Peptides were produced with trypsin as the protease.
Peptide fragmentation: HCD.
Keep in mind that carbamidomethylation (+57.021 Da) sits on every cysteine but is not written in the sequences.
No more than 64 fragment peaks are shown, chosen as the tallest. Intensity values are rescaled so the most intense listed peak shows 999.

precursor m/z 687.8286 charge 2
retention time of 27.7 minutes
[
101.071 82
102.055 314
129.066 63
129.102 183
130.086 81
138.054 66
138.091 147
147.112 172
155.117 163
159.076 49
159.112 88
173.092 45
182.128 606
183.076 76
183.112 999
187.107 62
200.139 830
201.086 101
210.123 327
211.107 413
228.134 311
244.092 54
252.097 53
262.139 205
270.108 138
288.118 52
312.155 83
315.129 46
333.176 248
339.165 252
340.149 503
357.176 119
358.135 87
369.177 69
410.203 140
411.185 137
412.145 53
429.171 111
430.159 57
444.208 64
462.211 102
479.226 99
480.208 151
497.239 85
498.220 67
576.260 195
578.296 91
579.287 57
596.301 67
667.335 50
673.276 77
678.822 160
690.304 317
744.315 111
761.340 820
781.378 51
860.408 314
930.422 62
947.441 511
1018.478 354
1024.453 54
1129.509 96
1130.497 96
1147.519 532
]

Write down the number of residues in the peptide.
13 residues.

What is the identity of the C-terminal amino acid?
Lysine [K].

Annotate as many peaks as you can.
200.139: a2, 761.340: y7, 1147.519: y11, 947.441: y9, 340.149: b3-NH3, 211.107: b2-NH3, 1018.478: y10, 210.123: b2-H2O, 690.304: y6, 102.055: immonium E, 860.408: y8, 228.134: b2, 339.165: b3-H2O, 333.176: y3, 262.139: y2, 576.260: y5, 129.102: y1-H2O, 147.112: y1, 678.822: parent-H2O++, 410.203: b4-H2O, 270.108: int(EAS-H2O), 411.185: b4-NH3, 357.176: b3, 429.171: int(ANNE), 744.315: y7-NH3, 201.086: int(EA), 1129.509: y11-H2O, 1130.497: y11-NH3, 159.112: int(SV-CO), 358.135: int(NNE), 497.239: b5-H2O, 101.071: a1, 130.086: y1-NH3, 673.276: y6-NH3, 183.076: int(EA-H2O), 498.220: b5-NH3, 596.301: b6-H2O, 444.208: y4-H2O, 930.422: y9-NH3, 187.107: int(SV), 244.092: int(NE), 288.118: int(EAS), 781.378: b8-H2O, 667.335: b7-H2O, 159.076: int(AS), 315.129: int(NEA), 173.092: int(EA-CO)

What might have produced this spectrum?
QVEASVANNEADK
Posterior probability: 0.99